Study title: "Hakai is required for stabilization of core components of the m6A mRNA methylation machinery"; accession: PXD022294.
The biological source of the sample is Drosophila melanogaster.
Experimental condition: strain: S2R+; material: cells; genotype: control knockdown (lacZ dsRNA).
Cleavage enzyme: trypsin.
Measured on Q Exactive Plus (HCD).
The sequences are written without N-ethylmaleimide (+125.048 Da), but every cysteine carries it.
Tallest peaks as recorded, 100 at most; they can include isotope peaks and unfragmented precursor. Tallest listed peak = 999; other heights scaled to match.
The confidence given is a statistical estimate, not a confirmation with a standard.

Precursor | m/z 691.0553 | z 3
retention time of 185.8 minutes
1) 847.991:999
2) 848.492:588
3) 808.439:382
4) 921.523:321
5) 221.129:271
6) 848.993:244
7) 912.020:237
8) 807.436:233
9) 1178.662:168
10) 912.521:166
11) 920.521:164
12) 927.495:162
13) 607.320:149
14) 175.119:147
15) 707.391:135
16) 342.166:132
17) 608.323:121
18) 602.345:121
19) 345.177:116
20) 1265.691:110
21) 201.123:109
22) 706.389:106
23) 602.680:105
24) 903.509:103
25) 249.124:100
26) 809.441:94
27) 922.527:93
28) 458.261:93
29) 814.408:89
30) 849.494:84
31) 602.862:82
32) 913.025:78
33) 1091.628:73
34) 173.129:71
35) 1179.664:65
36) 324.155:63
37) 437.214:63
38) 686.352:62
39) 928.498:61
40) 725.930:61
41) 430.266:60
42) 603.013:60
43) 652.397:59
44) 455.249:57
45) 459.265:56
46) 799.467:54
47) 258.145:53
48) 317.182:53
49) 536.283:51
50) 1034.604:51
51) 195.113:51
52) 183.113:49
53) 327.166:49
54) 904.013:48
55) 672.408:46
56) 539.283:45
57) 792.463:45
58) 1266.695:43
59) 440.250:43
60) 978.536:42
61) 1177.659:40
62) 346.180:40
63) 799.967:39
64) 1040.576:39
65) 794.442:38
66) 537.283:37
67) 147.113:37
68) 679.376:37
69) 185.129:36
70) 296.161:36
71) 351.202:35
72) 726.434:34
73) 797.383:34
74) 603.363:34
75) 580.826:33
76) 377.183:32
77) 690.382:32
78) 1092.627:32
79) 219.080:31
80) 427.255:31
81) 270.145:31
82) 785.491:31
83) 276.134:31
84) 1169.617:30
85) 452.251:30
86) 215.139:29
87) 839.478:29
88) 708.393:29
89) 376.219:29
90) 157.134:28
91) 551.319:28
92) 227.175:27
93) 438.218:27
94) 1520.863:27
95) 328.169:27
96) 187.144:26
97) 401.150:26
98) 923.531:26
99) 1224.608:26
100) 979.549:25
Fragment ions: 175.119 y1 +R, 602.862 y10++, 652.397 y11++ +V, 725.930 y12++ +F, 799.467 y13++ +F, 847.991 y14++ +P, 912.020 y15++ +Q, 249.124 b2 +TF, 377.183 b3 +Q, 839.478 y14-NH3++, 903.509 y15-NH3++, 221.129 a2, 603.363 y10++ iso1, 726.434 y12++ iso1, 799.967 y13++ iso1, 848.492 y14++ iso1, 848.993 y14++ iso2, 849.494 y14++ iso3, 904.013 y15-NH3++ iso1, 912.521 y15++ iso1, 913.025 y15++ iso2
Sequence: TFQPFFVSVRLPYSVKR, 90%
Mods: none
Calculated mass: 2070.1415 Da
Precursor mass error: +1.3 ppm
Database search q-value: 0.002
Order not shown by the fragments: T1-F2, S8-K16